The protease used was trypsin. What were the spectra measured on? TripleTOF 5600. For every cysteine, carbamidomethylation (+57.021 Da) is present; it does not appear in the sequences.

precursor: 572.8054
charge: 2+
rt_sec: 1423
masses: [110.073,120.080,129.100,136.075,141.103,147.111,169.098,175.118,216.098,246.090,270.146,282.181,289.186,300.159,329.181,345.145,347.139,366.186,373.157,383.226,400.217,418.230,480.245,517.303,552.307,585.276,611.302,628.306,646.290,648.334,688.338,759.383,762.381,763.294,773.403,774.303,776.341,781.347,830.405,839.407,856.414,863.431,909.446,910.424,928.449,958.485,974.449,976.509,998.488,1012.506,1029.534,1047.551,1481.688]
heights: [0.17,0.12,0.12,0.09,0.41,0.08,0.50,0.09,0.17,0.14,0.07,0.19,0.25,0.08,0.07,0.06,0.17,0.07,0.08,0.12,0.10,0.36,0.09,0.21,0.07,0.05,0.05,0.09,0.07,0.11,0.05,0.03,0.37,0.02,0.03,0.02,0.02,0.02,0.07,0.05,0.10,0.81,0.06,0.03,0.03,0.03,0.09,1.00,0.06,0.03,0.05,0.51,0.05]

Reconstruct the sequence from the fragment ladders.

With m/z 572.8054 and charge 2+, the precursor has a neutral mass of 1143.596 Da.

y ladder as read from the C-terminus, with water plus a proton (19.018) as the base:
y1 147.111: +128.093 = K
y3 289.186: +142.075 = a mass that would fit A + A
y4 418.230: +129.044 = E
y5 517.303: +99.073 = V
y6 648.334: +131.031 = M
y7 762.381: +114.047 = N
y8 863.431: +101.050 = T
y9 976.509: +113.078 = L/I
y10 1047.551: +71.042 = A
Step from the final y ion to the whole peptide (MH+): 97.05 = P

For the b series, read from the N-terminus and start from a proton (1.007):
b2 169.098: +168.091 = possibly A + P (order not shown)
b3 282.181: +113.083 = L/I
b4 383.226: +101.045 = T
b6 628.306: +245.080 = possibly M + N (order not shown)
b8 856.414: +228.108 = possibly D + L/I, or E + V, or M + P (order not shown)
b10 998.488: +142.074 = a mass that would fit A + A
MH+ minus water minus the last b ion: 128.10 = K

The steps fix PALTNMVE[gap 142.074]K, where a mass stands for residues that they leave open. L stands for leucine or isoleucine, which have the same mass.

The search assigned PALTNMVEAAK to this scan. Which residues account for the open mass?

142.074 Da is AA, whose residues add up to 142.074.
Whole peptide: calculated 1143.596 Da, measured 1143.596.

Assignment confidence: very high, 99%
Fragment matches:
976.509 → y9
863.431 → y8
1047.551 → y10
169.098 → b2
141.103 → a2
762.381 → y7
418.230 → y4
289.186 → y3
517.303 → y5
282.181 → b3
216.098 → internal TN
347.139 → internal TNM
246.090 → internal NM
383.226 → b4
129.100 → y1-H2O
648.334 → y6
400.217 → y4-H2O
856.414 → b8
480.245 → b5-NH3
628.306 → b6
147.111 → y1
329.181 → internal LTN
909.446 → b9-H2O
998.488 → b10
839.407 → b8-NH3
1029.534 → y10-H2O
910.424 → b9-NH3
958.485 → y9-H2O